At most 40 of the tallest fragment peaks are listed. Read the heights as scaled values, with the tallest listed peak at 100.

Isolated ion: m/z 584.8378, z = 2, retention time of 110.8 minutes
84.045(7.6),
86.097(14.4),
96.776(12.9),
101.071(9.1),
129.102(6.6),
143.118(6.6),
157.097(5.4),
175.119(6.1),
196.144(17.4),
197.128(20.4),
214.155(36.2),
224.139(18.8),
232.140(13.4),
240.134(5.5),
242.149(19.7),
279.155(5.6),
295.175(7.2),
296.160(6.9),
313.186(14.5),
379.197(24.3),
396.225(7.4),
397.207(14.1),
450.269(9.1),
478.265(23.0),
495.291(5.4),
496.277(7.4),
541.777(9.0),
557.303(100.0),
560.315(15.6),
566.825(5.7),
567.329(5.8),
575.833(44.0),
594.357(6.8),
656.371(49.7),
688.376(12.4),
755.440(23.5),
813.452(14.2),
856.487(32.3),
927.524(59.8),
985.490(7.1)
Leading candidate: QLATVVPVEGR (prob. 99%)
Molecular formula: C51H89N15O16 | Intensity explained: 75% | Bonds covered: 7 of 10
Peak identities: y1 +R 175.12, y2 +G 232.14, y5 +PVE 557.30, y5++ 279.16, y6 +V 656.37, y7 +V 755.44, y8 +T 856.49, y9 +A 927.52, b2 +QL 242.15, b3 +A 313.19, b2-H2O 224.14, b3-H2O 295.18, b3-NH3 296.16, b4-H2O 396.23, b4-NH3 397.21, b5-H2O 495.29, b5-NH3 496.28, b6-H2O 594.36, a1 101.07, a2 214.16, p-H2O++ 575.83, VP internal 197.13, Imm-E-H2O 84.05, Imm-L/I 86.10

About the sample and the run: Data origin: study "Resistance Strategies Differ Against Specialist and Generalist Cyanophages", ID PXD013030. Recorded for this sample: organism: Synechococcus; treatment: cyanophage infection. For digestion, trypsin was used. Instrument: Q Exactive, HCD.